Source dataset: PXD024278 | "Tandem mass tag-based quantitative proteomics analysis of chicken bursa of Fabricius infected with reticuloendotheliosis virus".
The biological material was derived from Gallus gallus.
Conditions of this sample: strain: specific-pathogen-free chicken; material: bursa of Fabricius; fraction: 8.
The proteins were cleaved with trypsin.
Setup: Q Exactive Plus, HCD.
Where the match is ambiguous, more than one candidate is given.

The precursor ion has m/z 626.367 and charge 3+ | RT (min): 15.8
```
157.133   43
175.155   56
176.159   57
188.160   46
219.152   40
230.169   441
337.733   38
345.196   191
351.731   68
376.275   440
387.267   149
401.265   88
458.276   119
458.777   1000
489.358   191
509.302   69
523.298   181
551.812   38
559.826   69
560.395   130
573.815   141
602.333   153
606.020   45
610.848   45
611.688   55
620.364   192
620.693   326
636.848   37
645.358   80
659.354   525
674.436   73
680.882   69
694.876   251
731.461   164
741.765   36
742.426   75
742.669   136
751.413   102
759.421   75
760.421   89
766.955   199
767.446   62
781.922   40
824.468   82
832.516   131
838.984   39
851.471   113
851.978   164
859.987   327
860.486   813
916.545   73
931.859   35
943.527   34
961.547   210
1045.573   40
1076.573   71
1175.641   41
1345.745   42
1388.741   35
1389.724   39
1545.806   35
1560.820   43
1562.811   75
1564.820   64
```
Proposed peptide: [TMT6plex]-DK[TMT6plex]VDETGNALK[TMT6plex] [0.99]
Modified residues: a TMT 6/10/11-plex tag on the N-terminus, a TMT 6/10/11-plex tag on K2 and a TMT 6/10/11-plex tag on K11; Formula: C73[13C]12H144N17[15N]3O26; Calculated mass: 1876.0874 Da; Bonds covered: 10 of 10; Measured neutral mass: 1876.079 Da
Assignments:
y1	376.28
y2	489.36
y3	560.40
y4	674.44
y5	731.46
y6	832.52
y7	961.55
y8	1076.57
y9	1175.64
y10 2+	766.96
b1	345.20
b2 2+	351.73
b3 2+	401.27
b4	916.55
b4 2+	458.78
b5 2+	523.30
b6 2+	573.82
b7 2+	602.33
b8 2+	659.35
b9	1388.74
b9 2+	694.88
b10 2+	751.41
y7-H2O	943.53
p-H2O 3+	620.36
p-NH3 3+	620.69
cleaved tag	230.17